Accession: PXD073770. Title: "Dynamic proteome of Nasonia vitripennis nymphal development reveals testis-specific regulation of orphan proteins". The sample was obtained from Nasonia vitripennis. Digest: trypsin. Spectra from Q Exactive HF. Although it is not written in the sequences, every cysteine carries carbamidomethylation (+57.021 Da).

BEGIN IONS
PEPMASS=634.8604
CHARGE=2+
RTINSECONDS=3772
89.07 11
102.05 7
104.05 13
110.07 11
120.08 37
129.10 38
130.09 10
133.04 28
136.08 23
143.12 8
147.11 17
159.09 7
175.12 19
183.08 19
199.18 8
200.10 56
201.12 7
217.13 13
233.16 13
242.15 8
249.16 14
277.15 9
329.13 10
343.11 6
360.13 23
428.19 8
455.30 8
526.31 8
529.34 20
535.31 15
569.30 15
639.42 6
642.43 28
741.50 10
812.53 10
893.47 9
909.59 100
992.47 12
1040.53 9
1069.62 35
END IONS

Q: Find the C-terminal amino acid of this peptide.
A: R, that is, arginine.

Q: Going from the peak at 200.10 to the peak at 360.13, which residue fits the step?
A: Gap: 160.03 | Match: cysteine (C) with carbamidomethylation | Residue mass: 160.03

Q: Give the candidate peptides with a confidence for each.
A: AQCPAVIGLAIR (99%)

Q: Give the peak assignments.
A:
* 909.59 = y9
* 200.10 = b2
* 1069.62 = y10
* 133.04 = imm(C(cam))
* 642.43 = y6
* 360.13 = b3
* 529.34 = y5
* 175.12 = y1
* 183.08 = b2-NH3
* 535.31 = y10²⁺
* 329.13 = int CPA
* 741.50 = y7
* 812.53 = y8
* 455.30 = y9²⁺
* 428.19 = int CPAV
* 343.11 = b3-NH3